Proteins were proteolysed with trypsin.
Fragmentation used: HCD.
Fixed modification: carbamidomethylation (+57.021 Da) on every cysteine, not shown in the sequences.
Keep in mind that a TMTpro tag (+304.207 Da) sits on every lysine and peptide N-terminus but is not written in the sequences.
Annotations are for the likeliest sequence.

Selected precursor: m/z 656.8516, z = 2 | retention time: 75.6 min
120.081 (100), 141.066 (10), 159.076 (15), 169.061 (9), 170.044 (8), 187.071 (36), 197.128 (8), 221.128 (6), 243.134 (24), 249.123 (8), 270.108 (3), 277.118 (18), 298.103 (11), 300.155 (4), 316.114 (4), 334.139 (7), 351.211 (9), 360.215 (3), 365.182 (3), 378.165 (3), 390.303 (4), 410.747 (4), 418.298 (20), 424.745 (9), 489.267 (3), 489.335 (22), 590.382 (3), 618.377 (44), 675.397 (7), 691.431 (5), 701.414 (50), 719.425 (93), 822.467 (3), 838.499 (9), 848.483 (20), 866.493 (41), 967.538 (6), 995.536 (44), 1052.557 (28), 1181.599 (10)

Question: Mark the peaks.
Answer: b1 418.298, b2 489.335, b3 618.377, b4 719.425, b5 866.493, b6 995.536, b7 1052.557, b8 1181.599, y2-H2O 243.134, y3-H2O 300.155, b4-H2O 701.414, b5-H2O 848.483, a1 390.303, a3 590.382, a4 691.431, a5 838.499, a6 967.538, int. EG-CO 159.076, int. EG-H2O 169.061, int. EG 187.071, int. TF-CO 221.128, int. TF 249.123, int. FE 277.118, int. EGE-H2O 298.103, int. EGE 316.114, int. FEG 334.139, int. ETF 378.165, immonium F 120.081

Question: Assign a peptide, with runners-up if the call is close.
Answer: LAETFEGEL 99%

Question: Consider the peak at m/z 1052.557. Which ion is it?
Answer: The peak at m/z 1052.557 is b7: the first 7 residues (LAETFEG), charge 1+.

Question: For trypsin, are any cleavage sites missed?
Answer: The peptide contains none.